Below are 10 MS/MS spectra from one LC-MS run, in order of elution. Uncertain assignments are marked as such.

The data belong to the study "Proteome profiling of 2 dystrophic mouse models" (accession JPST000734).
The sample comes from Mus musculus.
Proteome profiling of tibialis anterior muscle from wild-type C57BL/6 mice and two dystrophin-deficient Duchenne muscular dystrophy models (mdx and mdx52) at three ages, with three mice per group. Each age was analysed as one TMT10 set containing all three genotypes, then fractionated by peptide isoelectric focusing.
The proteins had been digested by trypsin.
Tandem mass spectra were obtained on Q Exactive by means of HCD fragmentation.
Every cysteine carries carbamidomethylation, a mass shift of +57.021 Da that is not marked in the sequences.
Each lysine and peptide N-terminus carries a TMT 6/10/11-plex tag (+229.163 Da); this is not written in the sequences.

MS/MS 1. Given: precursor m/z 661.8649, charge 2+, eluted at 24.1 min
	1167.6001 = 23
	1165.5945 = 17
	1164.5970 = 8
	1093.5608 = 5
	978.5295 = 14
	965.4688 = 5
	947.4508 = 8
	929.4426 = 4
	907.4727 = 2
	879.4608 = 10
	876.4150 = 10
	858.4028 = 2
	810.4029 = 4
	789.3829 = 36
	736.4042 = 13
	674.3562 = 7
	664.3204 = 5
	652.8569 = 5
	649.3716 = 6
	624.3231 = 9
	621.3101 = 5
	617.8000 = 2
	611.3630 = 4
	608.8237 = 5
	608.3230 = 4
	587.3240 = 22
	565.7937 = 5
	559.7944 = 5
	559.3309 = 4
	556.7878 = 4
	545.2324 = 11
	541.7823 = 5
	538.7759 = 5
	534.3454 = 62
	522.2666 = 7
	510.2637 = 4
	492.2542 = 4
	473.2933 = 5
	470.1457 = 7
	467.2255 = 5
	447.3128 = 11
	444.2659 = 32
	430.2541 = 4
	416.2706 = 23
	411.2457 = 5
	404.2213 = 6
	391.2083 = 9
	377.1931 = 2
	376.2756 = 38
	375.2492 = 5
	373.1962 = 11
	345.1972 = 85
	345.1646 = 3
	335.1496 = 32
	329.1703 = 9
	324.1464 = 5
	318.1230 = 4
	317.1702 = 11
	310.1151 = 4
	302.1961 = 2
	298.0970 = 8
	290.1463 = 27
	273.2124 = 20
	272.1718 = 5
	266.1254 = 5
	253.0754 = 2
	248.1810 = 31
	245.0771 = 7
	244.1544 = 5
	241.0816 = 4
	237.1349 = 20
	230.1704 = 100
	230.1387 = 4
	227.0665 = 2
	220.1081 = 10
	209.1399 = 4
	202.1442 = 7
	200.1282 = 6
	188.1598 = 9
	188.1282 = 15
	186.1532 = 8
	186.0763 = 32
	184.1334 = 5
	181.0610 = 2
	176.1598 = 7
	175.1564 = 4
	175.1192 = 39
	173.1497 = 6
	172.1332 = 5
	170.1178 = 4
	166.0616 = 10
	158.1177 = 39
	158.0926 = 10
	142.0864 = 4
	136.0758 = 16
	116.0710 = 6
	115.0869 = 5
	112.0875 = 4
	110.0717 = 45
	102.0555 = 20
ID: DVE[Methyl]SDSAK - 0.90
Explained intensity: 40%
Source protein: Protein disulfide-isomerase (P4hb, P09103)
Residues: 165-172
What each peak is: 230.1704 intact tag; 345.1972 b1; 376.2756 y1; 416.2706 a2; 444.2659 b2; 447.3128 y2; 534.3454 y3; 559.3309 a3; 587.3240 b3; 649.3716 y4; 652.8569 parent-H2O^2; 674.3562 b4; 736.4042 y5; 789.3829 b5; 858.4028 b6-H2O; 876.4150 b6; 879.4608 y6; 929.4426 b7-H2O; 947.4508 b7; 978.5295 y7

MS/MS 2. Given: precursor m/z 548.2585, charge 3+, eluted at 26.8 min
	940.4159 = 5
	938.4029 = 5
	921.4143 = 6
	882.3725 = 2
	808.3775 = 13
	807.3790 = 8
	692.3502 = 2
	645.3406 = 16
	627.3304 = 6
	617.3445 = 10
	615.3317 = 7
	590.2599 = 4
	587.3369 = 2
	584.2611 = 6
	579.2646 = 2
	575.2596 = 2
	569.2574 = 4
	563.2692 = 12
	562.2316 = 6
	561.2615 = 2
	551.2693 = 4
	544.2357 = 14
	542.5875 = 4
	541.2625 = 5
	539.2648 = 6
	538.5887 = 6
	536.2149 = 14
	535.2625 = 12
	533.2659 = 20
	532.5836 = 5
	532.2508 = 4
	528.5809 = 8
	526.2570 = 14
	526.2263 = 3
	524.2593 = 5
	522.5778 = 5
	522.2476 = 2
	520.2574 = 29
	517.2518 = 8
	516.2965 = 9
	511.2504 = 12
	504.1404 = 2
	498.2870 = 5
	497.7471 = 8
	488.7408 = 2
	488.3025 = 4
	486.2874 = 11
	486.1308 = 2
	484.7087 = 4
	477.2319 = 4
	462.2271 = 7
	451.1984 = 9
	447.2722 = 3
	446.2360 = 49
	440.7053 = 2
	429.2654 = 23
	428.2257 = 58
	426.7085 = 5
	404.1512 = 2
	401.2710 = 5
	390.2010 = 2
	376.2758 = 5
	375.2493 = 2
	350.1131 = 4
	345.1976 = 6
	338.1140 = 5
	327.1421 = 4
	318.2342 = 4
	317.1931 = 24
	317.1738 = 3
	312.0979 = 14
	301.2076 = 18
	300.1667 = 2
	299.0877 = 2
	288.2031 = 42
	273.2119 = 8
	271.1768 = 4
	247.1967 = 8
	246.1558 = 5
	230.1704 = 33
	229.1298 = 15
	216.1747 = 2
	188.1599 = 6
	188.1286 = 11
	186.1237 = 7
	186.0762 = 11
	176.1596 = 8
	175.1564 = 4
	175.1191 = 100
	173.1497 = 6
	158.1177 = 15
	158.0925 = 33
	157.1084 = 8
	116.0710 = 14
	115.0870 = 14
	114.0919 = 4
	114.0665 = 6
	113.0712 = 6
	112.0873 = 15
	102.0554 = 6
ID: unidentified

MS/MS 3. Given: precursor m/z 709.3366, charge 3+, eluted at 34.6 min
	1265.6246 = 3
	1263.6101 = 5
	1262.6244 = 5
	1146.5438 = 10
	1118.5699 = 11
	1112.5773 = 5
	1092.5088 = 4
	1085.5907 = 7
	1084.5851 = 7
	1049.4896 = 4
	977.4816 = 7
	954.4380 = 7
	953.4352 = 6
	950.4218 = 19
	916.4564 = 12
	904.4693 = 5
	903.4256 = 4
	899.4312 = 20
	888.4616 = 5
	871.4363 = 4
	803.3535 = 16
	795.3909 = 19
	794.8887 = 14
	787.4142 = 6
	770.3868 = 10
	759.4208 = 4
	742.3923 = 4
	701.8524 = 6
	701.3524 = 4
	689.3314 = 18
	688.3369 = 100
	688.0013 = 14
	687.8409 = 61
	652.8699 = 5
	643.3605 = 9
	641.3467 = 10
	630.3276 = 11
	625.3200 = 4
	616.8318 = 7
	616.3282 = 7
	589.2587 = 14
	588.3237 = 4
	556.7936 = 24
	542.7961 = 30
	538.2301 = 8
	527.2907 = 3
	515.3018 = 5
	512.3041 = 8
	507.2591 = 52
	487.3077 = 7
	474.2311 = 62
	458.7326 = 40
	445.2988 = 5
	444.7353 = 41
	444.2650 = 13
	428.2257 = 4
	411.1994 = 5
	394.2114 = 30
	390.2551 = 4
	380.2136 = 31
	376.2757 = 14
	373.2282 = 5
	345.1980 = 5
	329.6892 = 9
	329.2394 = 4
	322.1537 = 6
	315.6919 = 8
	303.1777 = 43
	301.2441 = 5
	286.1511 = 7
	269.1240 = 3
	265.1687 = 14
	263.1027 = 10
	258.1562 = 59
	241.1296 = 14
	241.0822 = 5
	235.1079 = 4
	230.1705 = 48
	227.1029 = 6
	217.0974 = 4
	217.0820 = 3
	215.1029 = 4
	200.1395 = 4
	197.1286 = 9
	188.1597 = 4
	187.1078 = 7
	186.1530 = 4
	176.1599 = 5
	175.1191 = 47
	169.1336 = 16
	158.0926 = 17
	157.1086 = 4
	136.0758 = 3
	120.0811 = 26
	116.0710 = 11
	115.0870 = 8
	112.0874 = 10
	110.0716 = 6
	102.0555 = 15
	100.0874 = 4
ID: E[Methyl]REEEPVFDVDSEM[Oxidation]R - 0.90
Explained intensity: 63%
Source protein: Titin (Ttn, A2ASS6)
Residues: 27968-27982
What each peak is: 102.0555 imm E; 112.0874 imm R-NH3; 120.0811 imm F; 157.1086 y1-H2O; 158.0926 y1-NH3; 175.1191 y1; 217.0974 y3-H2O^2; 230.1705 intact tag; 258.1562 y2-CH4SO; 265.1687 b2^2; 322.1537 y2; 329.6892 b3^2; 373.2282 b1; 394.2114 b4^2; 458.7326 b5^2; 474.2311 y4-CH4SO; 507.2591 b6^2; 512.3041 b2-NH3; 538.2301 y4; 556.7936 b7^2; 589.2587 y5-CH4SO; 630.3276 b8^2; 641.3467 b3-NH3; 687.8409 b9^2; 688.0013 parent-CH4SO^3; 688.3369 b9^2 iso1; 759.4208 a4; 770.3868 b4-NH3; 787.4142 b4; 794.8887 b11^2; 795.3909 b11^2 iso1; 803.3535 y7-CH4SO; 888.4616 a5; 899.4312 b5-NH3; 916.4564 b5; 950.4218 y8-CH4SO; 1049.4896 y9-CH4SO; 1084.5851 a7; 1085.5907 a7 iso1; 1112.5773 b7; 1146.5438 y10-CH4SO

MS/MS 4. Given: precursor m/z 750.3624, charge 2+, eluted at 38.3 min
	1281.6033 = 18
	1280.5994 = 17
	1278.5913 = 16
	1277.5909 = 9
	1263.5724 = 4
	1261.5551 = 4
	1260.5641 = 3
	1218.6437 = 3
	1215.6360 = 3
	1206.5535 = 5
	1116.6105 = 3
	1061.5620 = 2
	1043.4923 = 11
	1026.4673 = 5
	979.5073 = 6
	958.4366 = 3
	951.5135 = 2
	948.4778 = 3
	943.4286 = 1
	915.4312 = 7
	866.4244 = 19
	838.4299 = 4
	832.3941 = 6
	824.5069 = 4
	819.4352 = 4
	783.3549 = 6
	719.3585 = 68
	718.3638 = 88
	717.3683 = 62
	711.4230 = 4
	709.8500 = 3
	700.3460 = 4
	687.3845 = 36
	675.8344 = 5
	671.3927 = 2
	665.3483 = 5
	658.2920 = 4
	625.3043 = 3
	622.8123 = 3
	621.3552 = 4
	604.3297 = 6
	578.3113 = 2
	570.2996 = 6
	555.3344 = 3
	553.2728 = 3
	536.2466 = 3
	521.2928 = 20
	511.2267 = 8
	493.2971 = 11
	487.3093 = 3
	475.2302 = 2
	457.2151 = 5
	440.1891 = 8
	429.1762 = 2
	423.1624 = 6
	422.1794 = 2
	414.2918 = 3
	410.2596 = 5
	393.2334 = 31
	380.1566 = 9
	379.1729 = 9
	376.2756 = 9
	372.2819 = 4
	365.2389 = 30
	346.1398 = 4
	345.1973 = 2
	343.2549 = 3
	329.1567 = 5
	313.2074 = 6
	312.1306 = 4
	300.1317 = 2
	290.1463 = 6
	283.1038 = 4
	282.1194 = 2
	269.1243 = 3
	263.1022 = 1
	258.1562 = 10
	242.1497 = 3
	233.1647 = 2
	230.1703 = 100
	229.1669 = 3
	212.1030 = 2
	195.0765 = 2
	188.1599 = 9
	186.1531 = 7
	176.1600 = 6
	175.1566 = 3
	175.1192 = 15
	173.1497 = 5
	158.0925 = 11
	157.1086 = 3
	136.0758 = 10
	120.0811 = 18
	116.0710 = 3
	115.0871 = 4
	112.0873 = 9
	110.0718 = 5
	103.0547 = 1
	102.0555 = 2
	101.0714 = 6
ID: YQM[Oxidation]DFLQD[Dehydrated]GR - 0.85
Explained intensity: 62%
Source protein: Titin (Ttn, A2ASS6)
Residues: 1339-1348
What each peak is: 101.0714 imm Q; 112.0873 imm R-NH3; 120.0811 imm F; 136.0758 imm Y; 157.1086 y1-H2O; 158.0925 y1-NH3; 175.1192 y1; 230.1703 intact tag; 283.1038 int QD[Dehydrated]G; 312.1306 y3-NH3; 329.1567 y3; 365.2389 a1; 393.2334 b1; 440.1891 y4-NH3; 457.2151 y4; 493.2971 a2; 521.2928 b2; 553.2728 y5-NH3; 570.2996 y5; 604.3297 b3-CH4SO; 700.3460 y6-NH3; 717.3683 y6; 718.3638 parent-CH4SO^2; 719.3585 b4-CH4SO; 783.3549 b4; 832.3941 y7; 866.4244 b5-CH4SO; 915.4312 y8-CH4SO; 979.5073 b6-CH4SO; 1043.4923 y9-CH4SO

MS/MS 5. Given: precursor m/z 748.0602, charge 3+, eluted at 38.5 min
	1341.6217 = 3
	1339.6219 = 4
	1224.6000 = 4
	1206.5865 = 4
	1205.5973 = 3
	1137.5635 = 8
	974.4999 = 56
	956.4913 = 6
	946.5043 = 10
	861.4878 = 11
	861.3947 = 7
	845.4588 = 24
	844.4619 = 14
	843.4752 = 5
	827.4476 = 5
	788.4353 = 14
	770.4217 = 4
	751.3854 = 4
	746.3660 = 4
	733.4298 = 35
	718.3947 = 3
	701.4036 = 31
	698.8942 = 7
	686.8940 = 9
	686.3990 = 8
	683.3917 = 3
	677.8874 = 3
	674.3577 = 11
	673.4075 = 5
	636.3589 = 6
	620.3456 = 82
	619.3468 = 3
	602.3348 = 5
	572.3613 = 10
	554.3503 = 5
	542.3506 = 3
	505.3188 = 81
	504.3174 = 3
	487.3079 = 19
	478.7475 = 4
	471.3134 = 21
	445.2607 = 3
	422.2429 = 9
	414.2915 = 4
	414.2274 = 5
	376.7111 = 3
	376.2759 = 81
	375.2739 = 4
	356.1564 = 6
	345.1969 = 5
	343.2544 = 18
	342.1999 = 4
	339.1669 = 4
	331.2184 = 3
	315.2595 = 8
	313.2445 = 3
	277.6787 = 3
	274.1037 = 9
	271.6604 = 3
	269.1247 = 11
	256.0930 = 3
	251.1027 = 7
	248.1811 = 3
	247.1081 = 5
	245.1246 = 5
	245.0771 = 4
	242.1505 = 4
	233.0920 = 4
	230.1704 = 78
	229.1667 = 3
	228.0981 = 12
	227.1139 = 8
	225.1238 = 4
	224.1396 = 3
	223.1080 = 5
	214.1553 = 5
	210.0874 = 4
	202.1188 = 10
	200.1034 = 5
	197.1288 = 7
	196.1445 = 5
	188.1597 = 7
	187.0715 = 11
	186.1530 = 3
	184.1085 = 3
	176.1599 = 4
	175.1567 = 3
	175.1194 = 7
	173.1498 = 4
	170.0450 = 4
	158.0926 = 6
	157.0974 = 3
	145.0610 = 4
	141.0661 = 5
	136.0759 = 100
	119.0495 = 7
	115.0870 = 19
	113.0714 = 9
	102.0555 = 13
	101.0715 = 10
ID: LQTESGEYSRQLDEK via the M+1 peak - 0.90
Explained intensity: 74%
Source protein: Myosin-1 (Myh1, Q5SX40)
Residues: 1287-1301
What each peak is: 101.0715 imm Q; 102.0555 imm E; 136.0759 imm Y; 145.0610 int SG; 187.0715 int GE; 214.1553 int QL-CO; 223.1080 int YS-CO; 230.1704 intact tag; 233.0920 int YS-H2O; 242.1505 int QL; 245.0771 int DE; 251.1027 int YS; 256.0930 int ESG-H2O; 274.1037 int ESG; 315.2595 a1; 343.2544 b1; 376.2759 y1; 422.2429 y5-H2O^2; 471.3134 b2; 487.3079 y2-H2O; 505.3188 y2; 554.3503 b3-H2O; 572.3613 b3; 602.3348 y3-H2O; 620.3456 y3; 673.4075 a4; 683.3917 b4-H2O; 701.4036 b4; 733.4298 y4; 746.3660 b11-NH3^2; 770.4217 b5-H2O; 788.4353 b5; 827.4476 b6-H2O; 843.4752 y5-H2O; 844.4619 y5-NH3; 845.4588 b6; 861.4878 y5; 946.5043 a7; 956.4913 b7-H2O; 974.4999 b7; 1137.5635 b8; 1206.5865 b9-H2O; 1224.6000 b9

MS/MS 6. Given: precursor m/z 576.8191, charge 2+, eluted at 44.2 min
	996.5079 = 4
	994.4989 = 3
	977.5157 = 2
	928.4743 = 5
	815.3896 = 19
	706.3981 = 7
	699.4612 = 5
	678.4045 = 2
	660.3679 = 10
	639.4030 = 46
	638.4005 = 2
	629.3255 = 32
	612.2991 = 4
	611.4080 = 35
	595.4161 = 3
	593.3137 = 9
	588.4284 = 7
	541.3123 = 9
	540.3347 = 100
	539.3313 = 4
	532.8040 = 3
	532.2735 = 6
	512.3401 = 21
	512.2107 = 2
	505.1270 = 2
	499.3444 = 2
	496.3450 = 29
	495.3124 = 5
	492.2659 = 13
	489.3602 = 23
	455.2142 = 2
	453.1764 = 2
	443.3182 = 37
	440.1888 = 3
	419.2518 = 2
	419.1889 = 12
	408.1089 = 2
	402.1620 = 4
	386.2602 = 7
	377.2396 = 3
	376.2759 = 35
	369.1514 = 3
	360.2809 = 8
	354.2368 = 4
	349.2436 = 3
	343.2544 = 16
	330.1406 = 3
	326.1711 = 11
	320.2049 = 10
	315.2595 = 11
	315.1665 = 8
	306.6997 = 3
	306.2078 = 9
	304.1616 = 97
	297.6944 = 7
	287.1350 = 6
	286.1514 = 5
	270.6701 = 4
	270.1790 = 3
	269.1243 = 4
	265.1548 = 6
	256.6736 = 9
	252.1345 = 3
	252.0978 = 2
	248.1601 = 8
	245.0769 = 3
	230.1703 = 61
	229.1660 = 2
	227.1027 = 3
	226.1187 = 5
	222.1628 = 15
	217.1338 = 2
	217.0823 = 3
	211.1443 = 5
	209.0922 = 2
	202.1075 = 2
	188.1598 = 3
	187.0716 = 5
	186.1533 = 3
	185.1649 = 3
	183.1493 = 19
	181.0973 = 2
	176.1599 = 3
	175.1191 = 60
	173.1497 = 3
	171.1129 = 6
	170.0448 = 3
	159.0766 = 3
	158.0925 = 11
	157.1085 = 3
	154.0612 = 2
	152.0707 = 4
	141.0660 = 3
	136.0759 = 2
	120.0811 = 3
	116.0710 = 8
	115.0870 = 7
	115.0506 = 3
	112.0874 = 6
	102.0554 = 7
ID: FDTLVGDR via the M+1 peak - 0.35
What each peak is: 112.0874 imm R-NH3; 120.0811 imm F; 157.1085 y1-H2O; 158.0925 y1-NH3; 175.1191 y1; 230.1703 intact tag; 330.1406 y3-NH3; 349.2436 a1; 377.2396 b1; 492.2659 b2; 541.3123 y5-H2O; 593.3137 b3; 660.3679 y6; 678.4045 a4; 706.3981 b4; 977.5157 b7

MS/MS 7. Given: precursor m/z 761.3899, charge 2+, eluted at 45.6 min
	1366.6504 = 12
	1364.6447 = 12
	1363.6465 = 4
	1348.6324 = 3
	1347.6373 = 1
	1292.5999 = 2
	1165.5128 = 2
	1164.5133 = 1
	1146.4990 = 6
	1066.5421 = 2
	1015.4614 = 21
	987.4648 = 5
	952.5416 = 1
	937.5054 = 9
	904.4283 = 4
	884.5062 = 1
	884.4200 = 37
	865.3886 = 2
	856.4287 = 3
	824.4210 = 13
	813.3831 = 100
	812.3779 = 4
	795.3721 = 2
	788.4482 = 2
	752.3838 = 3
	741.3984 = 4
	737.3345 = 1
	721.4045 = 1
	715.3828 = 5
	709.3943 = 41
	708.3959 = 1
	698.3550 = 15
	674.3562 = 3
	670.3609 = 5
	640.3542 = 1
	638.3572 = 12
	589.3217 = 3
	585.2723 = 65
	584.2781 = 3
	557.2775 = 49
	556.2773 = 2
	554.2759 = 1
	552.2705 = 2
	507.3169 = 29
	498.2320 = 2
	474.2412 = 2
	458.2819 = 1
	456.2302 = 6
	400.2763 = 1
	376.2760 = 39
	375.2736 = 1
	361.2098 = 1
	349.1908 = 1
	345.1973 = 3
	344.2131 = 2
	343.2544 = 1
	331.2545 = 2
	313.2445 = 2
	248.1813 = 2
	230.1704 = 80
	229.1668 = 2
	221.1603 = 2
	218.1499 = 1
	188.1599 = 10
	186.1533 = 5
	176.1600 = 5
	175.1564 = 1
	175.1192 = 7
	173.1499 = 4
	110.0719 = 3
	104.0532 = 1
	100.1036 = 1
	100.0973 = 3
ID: N[Ammonia-loss]EELDAMMK - 0.50
What each peak is: 104.0532 imm M; 230.1704 intact tag; 376.2760 y1; 456.2302 b2; 507.3169 y2; 557.2775 a3; 585.2723 b3; 638.3572 y3; 670.3609 a4; 698.3550 b4; 709.3943 y4; 752.3838 parent-H2O^2; 795.3721 b5-H2O; 813.3831 b5; 824.4210 y5; 856.4287 a6; 884.4200 b6; 937.5054 y6; 987.4648 a7; 1015.4614 b7; 1066.5421 y7; 1146.4990 b8

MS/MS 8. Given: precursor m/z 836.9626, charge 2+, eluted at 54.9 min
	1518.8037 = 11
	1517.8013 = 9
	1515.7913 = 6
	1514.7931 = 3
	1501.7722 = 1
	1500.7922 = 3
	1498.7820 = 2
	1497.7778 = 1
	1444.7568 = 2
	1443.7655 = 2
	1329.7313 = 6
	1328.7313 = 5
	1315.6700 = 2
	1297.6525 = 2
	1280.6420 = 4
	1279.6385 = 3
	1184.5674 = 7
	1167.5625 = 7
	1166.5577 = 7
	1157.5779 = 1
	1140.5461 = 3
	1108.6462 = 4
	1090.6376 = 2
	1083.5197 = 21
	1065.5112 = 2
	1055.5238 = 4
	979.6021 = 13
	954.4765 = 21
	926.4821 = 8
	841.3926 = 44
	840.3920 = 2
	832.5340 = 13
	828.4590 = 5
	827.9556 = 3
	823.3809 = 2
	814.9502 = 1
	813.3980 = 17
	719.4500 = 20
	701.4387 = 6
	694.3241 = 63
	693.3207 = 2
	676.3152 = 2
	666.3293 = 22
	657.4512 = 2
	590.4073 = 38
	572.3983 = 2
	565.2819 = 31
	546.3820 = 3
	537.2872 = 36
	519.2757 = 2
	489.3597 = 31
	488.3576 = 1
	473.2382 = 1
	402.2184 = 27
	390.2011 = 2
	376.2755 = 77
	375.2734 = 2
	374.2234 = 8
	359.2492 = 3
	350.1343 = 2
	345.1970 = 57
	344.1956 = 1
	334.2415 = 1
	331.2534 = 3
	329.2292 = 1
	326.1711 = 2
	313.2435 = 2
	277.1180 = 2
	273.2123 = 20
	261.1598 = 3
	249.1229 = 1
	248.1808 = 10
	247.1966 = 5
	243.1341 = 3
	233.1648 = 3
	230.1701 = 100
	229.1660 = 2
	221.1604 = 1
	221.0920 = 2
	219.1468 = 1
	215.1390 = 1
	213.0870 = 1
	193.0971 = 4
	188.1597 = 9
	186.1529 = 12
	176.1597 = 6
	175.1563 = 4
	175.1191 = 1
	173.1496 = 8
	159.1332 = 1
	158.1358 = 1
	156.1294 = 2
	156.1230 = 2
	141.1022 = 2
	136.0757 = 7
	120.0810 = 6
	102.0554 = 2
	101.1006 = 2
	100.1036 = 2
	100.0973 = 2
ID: DGYEFLETLK - 0.99
Explained intensity: 82%
Source protein: Calsequestrin-1 (Casq1, O09165)
Residues: 295-304
Cleavage: one end was not made by the enzyme
What each peak is: 102.0554 imm E; 120.0810 imm F; 136.0757 imm Y; 193.0971 int GY-CO; 215.1390 int TL; 221.0920 int GY; 230.1701 intact tag; 233.1648 int FL-CO; 243.1341 int LE; 249.1229 int EF-CO; 261.1598 int FL; 277.1180 int EF; 345.1970 b1; 350.1343 int GYE; 359.2492 y1-NH3; 374.2234 a2; 376.2755 y1; 390.2011 int EFL; 402.2184 b2; 489.3597 y2; 537.2872 a3; 565.2819 b3; 572.3983 y3-H2O; 590.4073 y3; 666.3293 a4; 676.3152 b4-H2O; 694.3241 b4; 701.4387 y4-H2O; 719.4500 y4; 813.3980 a5; 823.3809 b5-H2O; 827.9556 parent-H2O^2; 828.4590 parent-H2O^2 iso1; 832.5340 y5; 841.3926 b5; 926.4821 a6; 954.4765 b6; 979.6021 y6; 1055.5238 a7; 1065.5112 b7-H2O; 1083.5197 b7; 1090.6376 y7-H2O; 1108.6462 y7; 1166.5577 b8-H2O; 1167.5625 b8-H2O iso1; 1184.5674 b8; 1279.6385 b9-H2O; 1280.6420 b9-H2O iso1; 1297.6525 b9; 1328.7313 y9; 1329.7313 y9 iso1

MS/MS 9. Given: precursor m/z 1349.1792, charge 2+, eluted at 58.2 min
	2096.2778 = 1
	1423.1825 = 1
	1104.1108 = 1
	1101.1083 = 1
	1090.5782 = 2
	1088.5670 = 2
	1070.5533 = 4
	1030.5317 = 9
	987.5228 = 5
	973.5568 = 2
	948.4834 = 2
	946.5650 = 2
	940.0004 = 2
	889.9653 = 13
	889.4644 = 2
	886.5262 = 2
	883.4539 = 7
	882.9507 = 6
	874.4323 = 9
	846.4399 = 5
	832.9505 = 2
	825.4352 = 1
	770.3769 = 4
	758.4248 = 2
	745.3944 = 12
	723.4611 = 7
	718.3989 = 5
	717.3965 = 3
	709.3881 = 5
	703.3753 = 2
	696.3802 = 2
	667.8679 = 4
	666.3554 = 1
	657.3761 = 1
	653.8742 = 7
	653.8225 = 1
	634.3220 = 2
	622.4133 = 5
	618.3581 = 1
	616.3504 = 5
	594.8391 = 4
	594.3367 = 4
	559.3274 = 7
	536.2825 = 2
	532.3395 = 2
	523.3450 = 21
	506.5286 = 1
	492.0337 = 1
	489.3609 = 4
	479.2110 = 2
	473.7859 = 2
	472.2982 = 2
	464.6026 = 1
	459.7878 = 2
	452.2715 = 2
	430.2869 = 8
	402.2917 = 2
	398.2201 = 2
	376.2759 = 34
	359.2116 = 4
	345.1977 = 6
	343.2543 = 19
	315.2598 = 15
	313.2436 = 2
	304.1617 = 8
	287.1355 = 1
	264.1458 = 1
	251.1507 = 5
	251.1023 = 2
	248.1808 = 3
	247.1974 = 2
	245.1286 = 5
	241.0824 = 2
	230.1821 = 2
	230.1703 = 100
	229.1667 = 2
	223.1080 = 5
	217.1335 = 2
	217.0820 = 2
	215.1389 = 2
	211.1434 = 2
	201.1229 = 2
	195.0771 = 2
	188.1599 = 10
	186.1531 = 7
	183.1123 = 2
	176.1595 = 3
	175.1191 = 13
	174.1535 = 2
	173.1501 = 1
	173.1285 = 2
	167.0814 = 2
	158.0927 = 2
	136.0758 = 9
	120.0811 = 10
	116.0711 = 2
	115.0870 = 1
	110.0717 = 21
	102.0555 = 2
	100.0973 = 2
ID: ISEGEELTVSYIDFLHLSEER via the M+2 peak - 0.90
Explained intensity: 53%
Source protein: Histone-lysine N-methyltransferase Smyd1 (Smyd1, P97443)
Residues: 242-262
What each peak is: 102.0555 imm E; 110.0717 imm H; 120.0811 imm F; 136.0758 imm Y; 158.0927 y1-NH3; 175.1191 y1; 230.1703 intact tag; 287.1355 y2-NH3; 304.1617 y2; 315.2598 a1; 343.2543 b1; 398.2201 int FLH; 402.2917 a2; 430.2869 b2; 479.2110 int SYID; 559.3274 b3; 616.3504 b4; 717.3965 a5; 718.3989 a5 iso1; 745.3944 b5; 770.3769 y6; 846.4399 a6; 874.4323 b6; 987.5228 b7; 1030.5317 y8; 1070.5533 b8-H2O; 1088.5670 b8

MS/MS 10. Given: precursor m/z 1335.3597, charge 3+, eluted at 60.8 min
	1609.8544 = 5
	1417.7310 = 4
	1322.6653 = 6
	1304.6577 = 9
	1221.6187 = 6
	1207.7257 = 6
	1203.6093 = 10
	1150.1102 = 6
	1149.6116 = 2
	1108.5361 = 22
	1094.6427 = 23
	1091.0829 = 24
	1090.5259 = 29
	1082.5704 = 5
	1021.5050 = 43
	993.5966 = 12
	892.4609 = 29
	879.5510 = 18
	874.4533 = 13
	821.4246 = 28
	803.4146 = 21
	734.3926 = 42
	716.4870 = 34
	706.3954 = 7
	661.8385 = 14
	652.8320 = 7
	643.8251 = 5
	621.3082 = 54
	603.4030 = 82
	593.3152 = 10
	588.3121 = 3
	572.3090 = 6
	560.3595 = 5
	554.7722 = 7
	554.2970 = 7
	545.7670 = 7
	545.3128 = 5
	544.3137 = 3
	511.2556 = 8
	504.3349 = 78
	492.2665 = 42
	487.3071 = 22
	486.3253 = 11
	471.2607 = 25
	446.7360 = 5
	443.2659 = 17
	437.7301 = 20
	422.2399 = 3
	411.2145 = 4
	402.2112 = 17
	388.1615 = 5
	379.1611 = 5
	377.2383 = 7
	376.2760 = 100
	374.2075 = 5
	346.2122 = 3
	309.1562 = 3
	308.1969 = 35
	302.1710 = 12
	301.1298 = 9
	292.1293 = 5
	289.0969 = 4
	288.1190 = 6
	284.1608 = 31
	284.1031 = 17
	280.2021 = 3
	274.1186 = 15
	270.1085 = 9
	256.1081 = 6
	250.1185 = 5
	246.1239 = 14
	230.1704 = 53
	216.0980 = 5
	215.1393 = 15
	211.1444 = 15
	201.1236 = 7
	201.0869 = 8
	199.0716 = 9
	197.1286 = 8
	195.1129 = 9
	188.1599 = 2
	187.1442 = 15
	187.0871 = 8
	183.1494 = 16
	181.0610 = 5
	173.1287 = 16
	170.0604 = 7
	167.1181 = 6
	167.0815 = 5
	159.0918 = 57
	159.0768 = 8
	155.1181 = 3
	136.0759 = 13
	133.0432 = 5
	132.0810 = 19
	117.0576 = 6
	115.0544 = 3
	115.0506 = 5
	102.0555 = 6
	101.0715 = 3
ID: FDEISAESITLSWNPPLYTGGCQITNYIVQK via the M+1 peak - 0.95
Explained intensity: 84%
Source protein: Titin (Ttn, A2ASS6)
Residues: 25121-25151
What each peak is: 101.0715 imm Q; 102.0555 imm E; 115.0506 int GG; 133.0432 imm C(cam); 136.0759 imm Y; 159.0768 int SA; 159.0918 imm W; 167.1181 int PP-CO; 173.1287 int IS-CO; 183.1494 int PL-CO; 187.1442 int IT-CO; 195.1129 int PP; 197.1286 int IT-H2O; 201.0869 int AE; 201.1236 int IS; 211.1444 int PL; 215.1393 int IT; 216.0980 int TN; 230.1704 intact tag; 246.1239 int SW-CO; 256.1081 int SW-H2O; 270.1085 int SAE-H2O; 274.1186 int SW; 284.1608 int SIT-H2O; 288.1190 int SAE; 289.0969 int CQ; 301.1298 int WN; 302.1710 int SIT; 308.1969 int PPL; 309.1562 int NPP; 374.2075 int PLY; 376.2760 y1; 377.2383 b1; 379.1611 int TNY; 388.1615 int SWN; 422.2399 int NPPL; 471.2607 int PPLY; 486.3253 y2-H2O; 487.3071 y2-NH3; 492.2665 b2; 504.3349 y2; 572.3090 int PPLYT; 593.3152 a3; 603.4030 y3; 621.3082 b3; 706.3954 a4; 716.4870 y4; 734.3926 b4; 803.4146 b5-H2O; 821.4246 b5; 874.4533 b6-H2O; 879.5510 y5; 892.4609 b6; 993.5966 y6; 1021.5050 b7; 1082.5704 y17-NH3^2; 1090.5259 b8-H2O; 1091.0829 y17^2; 1094.6427 y7; 1108.5361 b8; 1203.6093 b9-H2O; 1207.7257 y8; 1221.6187 b9; 1304.6577 b10-H2O; 1322.6653 b10; 1417.7310 b11-H2O; 1609.8544 y12